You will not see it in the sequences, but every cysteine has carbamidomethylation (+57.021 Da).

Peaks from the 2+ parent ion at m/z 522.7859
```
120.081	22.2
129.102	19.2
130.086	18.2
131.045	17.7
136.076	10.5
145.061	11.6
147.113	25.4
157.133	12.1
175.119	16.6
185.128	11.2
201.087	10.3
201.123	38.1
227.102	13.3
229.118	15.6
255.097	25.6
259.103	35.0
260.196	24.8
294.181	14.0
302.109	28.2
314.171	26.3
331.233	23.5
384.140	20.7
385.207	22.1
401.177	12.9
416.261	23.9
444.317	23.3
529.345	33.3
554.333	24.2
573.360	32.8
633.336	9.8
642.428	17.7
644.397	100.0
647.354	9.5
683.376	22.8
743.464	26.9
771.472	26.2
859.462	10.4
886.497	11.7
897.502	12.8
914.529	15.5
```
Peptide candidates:
- (carb)-SGNVAELALK, 99%
Elemental formula: C44H77N13O16 | Monoisotopic mass: 1043.5611 Da | Protein: Nuclear autoantigenic sperm protein (NASP, P49321) | Protein positions: 662-671 | Measured neutral mass: 1043.557 Da
Fragment annotation: 644.397 y6; 573.360 y5; 302.109 b3; 743.464 y7; 314.171 internal AEL; 147.113 y1; 260.196 y2; 331.233 y3; 444.317 y4; 385.207 internal AELA; 129.102 y1-H2O; 130.086 y1-NH3; 131.045 b1; 914.529 y9; 401.177 b4; 897.502 y9-NH3; 157.133 internal LA-CO; 185.128 internal LA; 201.087 internal AE

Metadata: The sample was taken from Homo sapiens. Sample conditions: run type: fraction series; strain: HEK293; material: cells; dose: 250 µg peptide; fraction: 02. The protease here was trypsin. The fragments were produced by HCD.